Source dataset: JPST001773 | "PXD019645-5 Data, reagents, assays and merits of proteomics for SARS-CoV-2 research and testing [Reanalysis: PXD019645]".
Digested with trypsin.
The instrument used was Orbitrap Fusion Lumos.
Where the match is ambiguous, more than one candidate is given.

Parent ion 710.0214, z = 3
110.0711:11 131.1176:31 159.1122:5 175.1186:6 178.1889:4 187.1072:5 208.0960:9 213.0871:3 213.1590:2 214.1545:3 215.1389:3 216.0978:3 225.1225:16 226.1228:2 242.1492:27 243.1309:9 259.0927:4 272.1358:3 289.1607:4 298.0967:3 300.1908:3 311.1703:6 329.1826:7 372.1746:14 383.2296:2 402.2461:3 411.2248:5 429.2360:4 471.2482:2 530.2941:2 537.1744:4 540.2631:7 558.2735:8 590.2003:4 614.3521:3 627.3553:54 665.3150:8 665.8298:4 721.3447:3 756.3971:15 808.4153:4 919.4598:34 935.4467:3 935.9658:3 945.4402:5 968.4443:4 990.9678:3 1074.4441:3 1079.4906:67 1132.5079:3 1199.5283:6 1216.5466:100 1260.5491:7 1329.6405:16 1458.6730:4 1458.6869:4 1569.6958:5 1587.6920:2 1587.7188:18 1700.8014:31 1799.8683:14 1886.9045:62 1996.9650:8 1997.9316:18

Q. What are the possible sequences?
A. LQSVLEEIHC[+57.0215]YEPQLNR
Est. probability: 99%

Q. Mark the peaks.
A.
* 110.0711 = immonium H
* 159.1122 = internal-SV-CO
* 175.1186 = y1
* 187.1072 = internal-SV
* 213.1590 = internal-VL
* 214.1545 = a2
* 215.1389 = internal-LE-CO
* 216.0978 = internal-QS
* 225.1225 = b2-NH3
* 242.1492 = b2
* 243.1309 = internal-LE
* 259.0927 = internal-EE
* 272.1358 = y2-NH3
* 289.1607 = y2
* 298.0967 = internal-HC[+57.0215]
* 300.1908 = internal-SVL
* 311.1703 = b3-H2O
* 329.1826 = b3
* 372.1746 = internal-LEE
* 402.2461 = y3
* 411.2248 = b4-NH3
* 429.2360 = internal-SVLE
* 590.2003 = internal-HC[+57.0215]YE
* 627.3553 = y5
* 665.3150 = y10 2+
* 756.3971 = y6
* 919.4598 = y7
* 935.4467 = y15-NH3 2+
* 1079.4906 = y8
* 1199.5283 = y9-NH3
* 1216.5466 = y9
* 1329.6405 = y10
* 1458.6730 = y11
* 1569.6958 = y12-H2O
* 1587.7188 = y12
* 1700.8014 = y13
* 1799.8683 = y14
* 1886.9045 = y15
* 1996.9650 = y16-H2O
* 1997.9316 = y16-NH3

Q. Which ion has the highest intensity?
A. The ion observed at m/z 1216.5466 is y9. It represents the last 9 residues (HCYEPQLNR), charge 1+.